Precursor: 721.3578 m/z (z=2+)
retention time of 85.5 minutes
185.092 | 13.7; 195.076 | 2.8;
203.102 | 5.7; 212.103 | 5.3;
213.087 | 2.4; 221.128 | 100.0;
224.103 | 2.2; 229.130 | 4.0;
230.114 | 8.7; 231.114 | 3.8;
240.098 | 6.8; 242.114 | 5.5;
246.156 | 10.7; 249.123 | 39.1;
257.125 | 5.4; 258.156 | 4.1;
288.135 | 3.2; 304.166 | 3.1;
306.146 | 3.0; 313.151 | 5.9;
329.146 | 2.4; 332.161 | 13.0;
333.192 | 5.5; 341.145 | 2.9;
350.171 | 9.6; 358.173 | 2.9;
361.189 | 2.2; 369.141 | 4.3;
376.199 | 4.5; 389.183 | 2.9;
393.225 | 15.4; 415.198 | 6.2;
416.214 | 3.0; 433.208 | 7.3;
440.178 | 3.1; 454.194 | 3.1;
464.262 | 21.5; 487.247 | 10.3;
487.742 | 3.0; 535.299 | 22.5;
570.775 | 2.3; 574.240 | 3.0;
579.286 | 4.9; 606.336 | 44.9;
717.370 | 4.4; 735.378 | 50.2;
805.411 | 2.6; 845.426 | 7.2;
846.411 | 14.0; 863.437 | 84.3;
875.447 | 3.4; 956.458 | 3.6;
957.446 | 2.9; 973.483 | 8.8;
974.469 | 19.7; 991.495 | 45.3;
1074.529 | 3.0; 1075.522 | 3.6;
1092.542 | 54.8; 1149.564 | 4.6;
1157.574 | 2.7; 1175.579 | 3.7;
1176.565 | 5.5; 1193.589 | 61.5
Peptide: TFTTQQEAAAFAR
Reliability: 0.99
Other possibilities: none
Modifications: none
Molecular formula: C63H96N18O21
Monoisotopic mass: 1440.6997 Da
Mass error: +0.9 ppm
Bond coverage: 10 of 12
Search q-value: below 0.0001
Protein: SPOR domain-containing protein (CT1496, Q8KCC6)
Protein's organism: Chlorobaculum tepidum
Measured neutral mass: 1440.701 Da
Residues the ladder does not order: T1-F2, A12-R13
Fragment annotation:
246.156  y2
393.225  y3
464.262  y4
535.299  y5
606.336  y6
735.378  y7
863.437  y8
991.495  y9
1092.542  y10
1193.589  y11
249.123  b2
350.171  b3
229.130  y2-NH3
376.199  y3-NH3
717.370  y7-H2O
845.426  y8-H2O
846.411  y8-NH3
973.483  y9-H2O
974.469  y9-NH3
487.247  y9-H2O++
487.742  y9-NH3++
1074.529  y10-H2O
1075.522  y10-NH3
1175.579  y11-H2O
1176.565  y11-NH3
231.114  b2-H2O
332.161  b3-H2O
433.208  b4-H2O
221.128  a2
185.092  int TT-H2O
203.102  int TT
212.103  int TQ-H2O
230.114  int TQ
257.125  int QQ
329.146  int QEA
358.173  int TQQ
361.189  int AAAF

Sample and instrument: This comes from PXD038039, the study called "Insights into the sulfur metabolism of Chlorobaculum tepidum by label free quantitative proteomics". Derived from Chlorobaculum tepidum TLS. The sample: material: whole cell lysate; time: 40 hours post incubation. Protease: trypsin. The method of fragmentation was HCD.